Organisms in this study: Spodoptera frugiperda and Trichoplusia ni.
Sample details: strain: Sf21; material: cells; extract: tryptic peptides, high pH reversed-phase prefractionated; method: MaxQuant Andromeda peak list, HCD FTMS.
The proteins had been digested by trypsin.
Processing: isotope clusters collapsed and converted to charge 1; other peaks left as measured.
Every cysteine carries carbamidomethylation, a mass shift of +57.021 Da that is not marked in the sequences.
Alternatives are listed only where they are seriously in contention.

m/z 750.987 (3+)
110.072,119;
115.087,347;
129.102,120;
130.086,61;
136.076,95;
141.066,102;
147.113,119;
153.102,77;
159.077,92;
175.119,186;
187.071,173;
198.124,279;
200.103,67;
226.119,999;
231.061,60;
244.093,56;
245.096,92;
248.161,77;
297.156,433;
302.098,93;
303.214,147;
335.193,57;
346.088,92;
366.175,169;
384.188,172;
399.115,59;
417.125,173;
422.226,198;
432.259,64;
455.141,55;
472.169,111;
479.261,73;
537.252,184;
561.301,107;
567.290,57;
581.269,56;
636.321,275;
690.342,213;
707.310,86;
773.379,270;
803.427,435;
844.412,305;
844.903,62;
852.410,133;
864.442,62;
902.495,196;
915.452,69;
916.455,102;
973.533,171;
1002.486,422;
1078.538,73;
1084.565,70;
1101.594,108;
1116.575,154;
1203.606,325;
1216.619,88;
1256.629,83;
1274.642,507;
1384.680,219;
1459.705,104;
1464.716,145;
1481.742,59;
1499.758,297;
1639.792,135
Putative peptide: ADDDMPM[Oxidation]NEDQAVLEEEKR [toss-up]; alternatively ADDDM[Oxidation]PMNEDQAVLEEEKR [long shot]
Measured neutral mass: 2249.939 Da
Ion assignments under the best match: 175.119 is y1; 303.214 is y2; 432.259 is y3; 561.301 is y4; 690.342 is y5; 803.427 is y6; 902.495 is y7; 973.533 is y8; 1101.594 is y9; 1216.619 is y10; 1459.705 is y12; 187.071 is b2; 302.098 is b3; 417.125 is b4; 1084.565 is y9-NH3; 1639.792 is y14-CH4SO; 399.115 is b4-H2O; 159.077 is a2; 346.088 is int. DDD